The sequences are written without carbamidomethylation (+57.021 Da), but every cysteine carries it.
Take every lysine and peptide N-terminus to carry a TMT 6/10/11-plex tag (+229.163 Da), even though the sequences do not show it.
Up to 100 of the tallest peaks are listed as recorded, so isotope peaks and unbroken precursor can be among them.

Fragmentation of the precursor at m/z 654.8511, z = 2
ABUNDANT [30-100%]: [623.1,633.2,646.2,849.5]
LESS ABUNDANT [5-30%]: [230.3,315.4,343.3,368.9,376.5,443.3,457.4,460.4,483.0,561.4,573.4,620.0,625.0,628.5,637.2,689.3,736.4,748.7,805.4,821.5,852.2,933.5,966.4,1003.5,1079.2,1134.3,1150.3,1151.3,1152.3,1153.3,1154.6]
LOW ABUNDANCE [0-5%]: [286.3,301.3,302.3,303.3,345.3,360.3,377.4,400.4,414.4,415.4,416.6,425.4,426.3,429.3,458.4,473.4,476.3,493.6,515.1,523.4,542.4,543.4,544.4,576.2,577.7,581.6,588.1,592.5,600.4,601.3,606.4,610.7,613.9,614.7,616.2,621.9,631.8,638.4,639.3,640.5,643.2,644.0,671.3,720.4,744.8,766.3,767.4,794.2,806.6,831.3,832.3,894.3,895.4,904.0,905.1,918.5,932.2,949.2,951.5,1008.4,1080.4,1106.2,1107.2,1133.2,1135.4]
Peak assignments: 460.4 y4, 561.4 y5, 689.3 y6, 966.4 y8, 343.3 b1, 457.4 b2, 748.7 b4, 849.5 b5, 1003.5 b7, 443.3 y4-NH3, 543.4 y5-H2O, 315.4 a1, 592.5 a3, 646.2 parent-H2O++, 458.4 b2 iso1
Top candidate: LNYQTPGMR 0.99
Formula: C54[13C]4H94N15[15N]O16S
Share of listed intensity explained: 27%
Backbone bonds with an ion: 6 of 8
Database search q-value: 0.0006
From protein: Receptor-type tyrosine-protein phosphatase F (PTPRF, P10586)
Position in protein: 1319-1327
Protein's organism: Homo sapiens
Measured neutral mass: 1307.688 Da

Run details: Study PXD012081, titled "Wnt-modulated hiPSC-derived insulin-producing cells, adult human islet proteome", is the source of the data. The origin of the sample is Homo sapiens. Experimental condition: run type: fraction series; material: hiPSC-derived pancreatic endocrine cells and adult pancreatic islets (mixed in TMT pool); extract: basic pH reversed-phase peptide fraction. Proteins were digested with trypsin. Precursors were fragmented using CID; instrument: Orbitrap Fusion. The fragment scans are low resolution (about ±0.5 m/z).